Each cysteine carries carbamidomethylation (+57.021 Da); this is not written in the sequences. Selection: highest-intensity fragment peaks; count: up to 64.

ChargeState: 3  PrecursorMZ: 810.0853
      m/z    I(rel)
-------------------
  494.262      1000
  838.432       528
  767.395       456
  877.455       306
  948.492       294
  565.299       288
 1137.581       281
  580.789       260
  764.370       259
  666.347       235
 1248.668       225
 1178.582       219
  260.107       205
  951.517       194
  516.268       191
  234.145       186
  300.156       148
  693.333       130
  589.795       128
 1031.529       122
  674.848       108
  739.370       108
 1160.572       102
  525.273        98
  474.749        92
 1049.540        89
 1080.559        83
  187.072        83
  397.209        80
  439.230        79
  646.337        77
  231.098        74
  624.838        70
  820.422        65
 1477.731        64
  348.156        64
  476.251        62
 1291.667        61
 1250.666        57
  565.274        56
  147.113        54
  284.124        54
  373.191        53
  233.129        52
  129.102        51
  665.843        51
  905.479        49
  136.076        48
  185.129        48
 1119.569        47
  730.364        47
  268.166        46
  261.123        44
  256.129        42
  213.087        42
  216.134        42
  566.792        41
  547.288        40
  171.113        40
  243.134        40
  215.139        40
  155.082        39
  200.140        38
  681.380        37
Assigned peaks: 147.113 [y1 +K], 234.145 [y2 +S], 397.209 [y3 +Y], 494.262 [y4 +P], 565.299 [y5 +A], 666.347 [y6 +T], 767.395 [y7 +T], 838.432 [y8 +A], 951.517 [y9 +L], 1080.559 [y10 +E], 1137.581 [y11 +G], 1250.666 [y12 +L], 565.274 [b5], 693.333 [b6 +Q], 764.370 [b7 +A], 877.455 [b8 +L], 439.230 [b8++], 948.492 [b9 +A], 474.749 [b9++], 1049.540 [b10 +T], 525.273 [b10++], 1178.582 [b11 +E], 589.795 [b11++], 1291.667 [b12 +L], 646.337 [b12++], 674.848 [b13++ +G], 1477.731 [b14 +E], 739.370 [b14++], 129.102 [y1-H2O], 216.134 [y2-H2O], 476.251 [y4-H2O], 547.288 [y5-H2O], 820.422 [y8-H2O], 1119.569 [y11-H2O], 1031.529 [b10-H2O], 516.268 [b10-H2O++], 1160.572 [b11-H2O], 580.789 [b11-H2O++], 665.843 [b13-H2O++], 730.364 [b14-H2O++], 200.140 [a2], 171.113 [internal LG], 185.129 [internal AL], 187.072 [internal GE], 213.087 [internal TE-H2O], 215.139 [internal LE-CO], 231.098 [internal TE], 233.129 [internal PY-CO], 243.134 [internal LE], 261.123 [internal PY], 300.156 [internal ELG], 348.156 [internal PYS], 136.076 [immonium Y]
Ranking:
1. NLEHAQALATELGELATTAPYSK (0.99)
Formula: C106H170N28O37
Monoisotopic mass: 2427.2282 Da
Precursor mass error: +2.4 ppm
Explained intensity: 90%
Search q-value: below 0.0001
Protein: Glutamyl-tRNA reductase (hemA, A0AA86ALY6)
Residues whose order the peaks leave open: N1-A5

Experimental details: The study covers Sulfurospirillum multivorans and Sulfurospirillum cavolei NBRC 109482. Sample details: material: cells; extract: crude extract, short SDS gel cleanup. Protease for the digest: trypsin. These are HCD spectra acquired on Orbitrap Fusion.